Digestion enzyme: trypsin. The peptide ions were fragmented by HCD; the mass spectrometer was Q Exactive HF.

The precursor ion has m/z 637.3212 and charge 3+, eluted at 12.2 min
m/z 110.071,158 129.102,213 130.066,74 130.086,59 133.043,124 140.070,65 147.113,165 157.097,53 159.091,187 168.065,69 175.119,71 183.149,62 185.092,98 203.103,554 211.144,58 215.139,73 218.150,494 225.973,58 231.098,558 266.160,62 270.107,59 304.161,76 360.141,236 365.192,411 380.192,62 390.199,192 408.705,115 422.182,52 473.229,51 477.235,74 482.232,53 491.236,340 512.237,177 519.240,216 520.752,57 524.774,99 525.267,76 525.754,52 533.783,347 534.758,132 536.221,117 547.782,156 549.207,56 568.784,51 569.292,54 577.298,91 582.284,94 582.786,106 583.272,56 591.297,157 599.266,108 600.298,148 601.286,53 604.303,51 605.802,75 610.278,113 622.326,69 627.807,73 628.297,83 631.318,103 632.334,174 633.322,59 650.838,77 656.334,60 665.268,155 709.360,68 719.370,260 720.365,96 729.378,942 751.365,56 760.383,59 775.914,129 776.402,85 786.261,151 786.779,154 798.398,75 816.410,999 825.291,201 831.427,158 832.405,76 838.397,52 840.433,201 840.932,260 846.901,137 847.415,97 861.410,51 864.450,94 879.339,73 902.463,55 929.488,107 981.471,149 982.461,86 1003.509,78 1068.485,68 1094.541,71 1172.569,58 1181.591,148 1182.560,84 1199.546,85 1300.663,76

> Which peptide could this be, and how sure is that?
TEEIHKNEISPLEGDAK, 0.99

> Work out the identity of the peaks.
110.071 imm H, 129.102 y1-H2O, 130.086 y1-NH3, 147.113 y1, 157.097 int(SP-CO), 183.149 int(PL-CO), 185.092 int(SP), 203.103 a2, 211.144 int(PL), 218.150 y2, 231.098 b2, 266.160 int(HK), 360.141 b3, 365.192 y7^2+, 380.192 int(EIH), 390.199 y4, 408.705 y8^2+, 473.229 b4, 482.232 b8-H2O^2+, 491.236 b8^2+, 512.237 int(PLEGD), 519.240 y5, 547.782 b9^2+, 582.284 b10-H2O^2+, 582.786 b10-NH3^2+, 583.272 int(PLEGDA), 591.297 b10^2+, 610.278 b5, 631.318 precursor-H2O^3+, 632.334 y6, 650.838 y12^2+, 719.370 y13^2+, 720.365 b6-H2O, 729.378 y7, 775.914 y14^2+, 798.398 y8-H2O, 816.410 y8, 831.427 y15-H2O^2+, 838.397 b15-NH3^2+, 840.433 y15^2+, 840.932 y15^2+ isotope, 846.901 b15^2+, 929.488 y9, 981.471 b8, 1094.541 b9, 1172.569 y11, 1181.591 b10, 1300.663 y12

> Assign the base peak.
The ion y8 gives the peak at m/z 816.410; it corresponds to the last 8 residues (SPLEGDAK), charge 1+.

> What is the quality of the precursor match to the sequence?
Error -0.6 ppm vs. calculated m/z 637.3216.

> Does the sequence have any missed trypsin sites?
1 skipped, after K6.